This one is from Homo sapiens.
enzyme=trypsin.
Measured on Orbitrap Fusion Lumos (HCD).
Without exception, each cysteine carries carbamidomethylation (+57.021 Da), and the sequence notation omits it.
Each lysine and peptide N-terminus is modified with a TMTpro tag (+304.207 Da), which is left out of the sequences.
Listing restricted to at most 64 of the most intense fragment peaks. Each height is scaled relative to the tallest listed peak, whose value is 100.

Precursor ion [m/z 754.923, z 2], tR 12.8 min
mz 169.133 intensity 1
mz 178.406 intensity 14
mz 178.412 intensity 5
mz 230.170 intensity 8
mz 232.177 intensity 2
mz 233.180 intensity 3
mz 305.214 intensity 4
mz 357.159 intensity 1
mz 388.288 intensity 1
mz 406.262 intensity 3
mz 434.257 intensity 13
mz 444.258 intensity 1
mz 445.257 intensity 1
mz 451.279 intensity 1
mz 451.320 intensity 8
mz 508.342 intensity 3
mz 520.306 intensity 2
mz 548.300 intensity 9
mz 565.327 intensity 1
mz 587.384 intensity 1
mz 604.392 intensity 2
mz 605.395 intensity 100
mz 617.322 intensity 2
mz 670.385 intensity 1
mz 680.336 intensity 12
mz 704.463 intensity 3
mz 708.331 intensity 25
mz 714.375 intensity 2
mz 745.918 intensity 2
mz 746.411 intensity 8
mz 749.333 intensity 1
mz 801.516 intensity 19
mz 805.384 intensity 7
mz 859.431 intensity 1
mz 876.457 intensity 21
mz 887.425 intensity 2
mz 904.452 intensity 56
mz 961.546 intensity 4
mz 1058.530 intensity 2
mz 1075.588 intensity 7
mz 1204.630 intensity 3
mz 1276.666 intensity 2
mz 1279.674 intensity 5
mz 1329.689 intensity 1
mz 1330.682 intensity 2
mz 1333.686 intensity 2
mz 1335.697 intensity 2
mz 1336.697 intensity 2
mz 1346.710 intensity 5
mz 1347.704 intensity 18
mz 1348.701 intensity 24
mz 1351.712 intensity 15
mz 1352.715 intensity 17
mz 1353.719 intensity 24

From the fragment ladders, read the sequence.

Precursor (2+) at m/z 754.923: neutral mass 1507.831 Da.

Stepping through the y ions from the C-terminus, beginning from water plus a proton (19.018):
y1 451.320: +432.302 = K(+304.21)
y2 508.342: +57.022 = G
y3 605.395: +97.053 = P
y4 704.463: +99.068 = V
y5 801.516: +97.053 = P
y6 961.546: +160.030 = C(+57.02)
y7 1075.588: +114.042 = N
Delta mass, final y ion to intact peptide (MH+): 433.25 = E with the terminal +304.21

Here is the b series, read from the N-terminus and starting from a proton (1.007):
b1 434.257: +433.250 = E with the terminal +304.21
b2 548.300: +114.043 = N
b3 708.331: +160.031 = C(+57.02)
b4 805.384: +97.053 = P
b5 904.452: +99.068 = V
b7 1058.530: +154.078 = tentatively G + P, order unknown
Whole peptide (MH+, less water) minus the last b ion: 432.30 = K(+304.21)

Answer: the peptide is ENCPVPGK, with calculated mass 1507.831 Da.

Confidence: 0.99
Assigned peaks: {"intact tag": 305.214, "internal CPV": 357.159, "a1": 406.262, "b1": 434.257, "y1": 451.320, "y2": 508.342, "a2": 520.306, "b2": 548.300, "y3-H2O": 587.384, "y3": 605.395, "a3": 680.336, "y4": 704.463, "b3": 708.331, "parent-H2O²⁺": 745.918, "parent-NH3²⁺": 746.411, "y5": 801.516, "b4": 805.384, "a5": 876.457, "b5-NH3": 887.425, "b5": 904.452, "y6": 961.546, "b7": 1058.530, "y7": 1075.588}